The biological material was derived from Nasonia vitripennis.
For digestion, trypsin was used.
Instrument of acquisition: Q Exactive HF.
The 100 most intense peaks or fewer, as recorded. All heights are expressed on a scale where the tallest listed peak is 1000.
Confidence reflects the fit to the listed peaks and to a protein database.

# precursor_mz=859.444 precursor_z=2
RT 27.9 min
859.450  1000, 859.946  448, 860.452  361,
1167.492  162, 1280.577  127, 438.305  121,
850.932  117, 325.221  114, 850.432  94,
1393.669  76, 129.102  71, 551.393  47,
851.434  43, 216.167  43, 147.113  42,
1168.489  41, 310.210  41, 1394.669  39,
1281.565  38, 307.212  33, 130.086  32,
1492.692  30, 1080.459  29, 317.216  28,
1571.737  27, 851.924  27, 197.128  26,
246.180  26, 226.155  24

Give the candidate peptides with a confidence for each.
KPVILSNGSTC[Carbamidomethyl]DEAVK
ID confidence: 0.99
Also possible: nothing close

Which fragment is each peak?
147.113 y1, 246.180 y2, 317.216 y3, 1080.459 y10, 1167.492 y11, 1280.577 y12, 1393.669 y13, 226.155 b2, 325.221 b3, 438.305 b4, 551.393 b5, 129.102 y1-H2O, 130.086 y1-NH3, 307.212 b3-H2O, 850.432 precursor-H2O^2, 850.932 precursor-NH3^2, 197.128 int. PV, 310.210 int. PVI, 851.434 precursor-NH3^2 iso1, 1168.489 y11 iso1, 1394.669 y13 iso1

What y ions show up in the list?
y1, y2, y3, y10, y11, y12 and y13.

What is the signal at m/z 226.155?
Assignment for m/z 226.155: b2, i.e. the first 2 residues (KP), charge 1+.